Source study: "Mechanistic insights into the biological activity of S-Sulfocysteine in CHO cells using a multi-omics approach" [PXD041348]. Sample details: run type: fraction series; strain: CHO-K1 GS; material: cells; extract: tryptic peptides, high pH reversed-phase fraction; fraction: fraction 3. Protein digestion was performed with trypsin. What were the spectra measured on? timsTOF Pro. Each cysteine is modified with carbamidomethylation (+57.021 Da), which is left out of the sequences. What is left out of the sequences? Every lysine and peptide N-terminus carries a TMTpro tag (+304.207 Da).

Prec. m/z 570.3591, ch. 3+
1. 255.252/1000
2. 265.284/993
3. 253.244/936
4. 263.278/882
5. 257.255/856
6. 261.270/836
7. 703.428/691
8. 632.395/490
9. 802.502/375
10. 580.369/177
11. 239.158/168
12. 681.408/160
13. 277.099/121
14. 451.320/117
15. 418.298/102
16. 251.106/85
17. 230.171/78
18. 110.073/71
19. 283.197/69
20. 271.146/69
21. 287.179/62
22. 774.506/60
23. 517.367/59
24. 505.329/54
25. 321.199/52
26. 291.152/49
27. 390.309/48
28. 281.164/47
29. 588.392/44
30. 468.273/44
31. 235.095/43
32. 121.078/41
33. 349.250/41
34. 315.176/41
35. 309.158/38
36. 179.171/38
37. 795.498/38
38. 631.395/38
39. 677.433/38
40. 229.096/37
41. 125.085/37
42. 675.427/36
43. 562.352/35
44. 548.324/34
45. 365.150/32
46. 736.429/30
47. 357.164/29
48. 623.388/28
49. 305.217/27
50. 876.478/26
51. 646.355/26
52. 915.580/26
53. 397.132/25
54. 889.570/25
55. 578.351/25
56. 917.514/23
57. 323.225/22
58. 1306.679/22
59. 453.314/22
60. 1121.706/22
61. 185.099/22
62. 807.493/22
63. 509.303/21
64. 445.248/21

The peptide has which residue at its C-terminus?
K (lysine).

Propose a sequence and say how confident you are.
LVDAVILTEK
Posterior probability: 0.99

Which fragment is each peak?
305.217: tag ion, 390.309: a1, 418.298: b1, 451.320: y1, 517.367: b2, 562.352: y2-H2O, 580.369: y2, 632.395: b3, 681.408: y3, 703.428: b4, 774.506: a5, 802.502: b5, 889.570: y5-H2O, 915.580: b6

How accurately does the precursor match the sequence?
theoretical_mz=570.3617; error=-4.5 ppm.

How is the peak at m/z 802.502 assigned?
That's b5 at m/z 802.502, in other words the first 5 residues (LVDAV), charge 1+.

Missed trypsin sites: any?
There are none.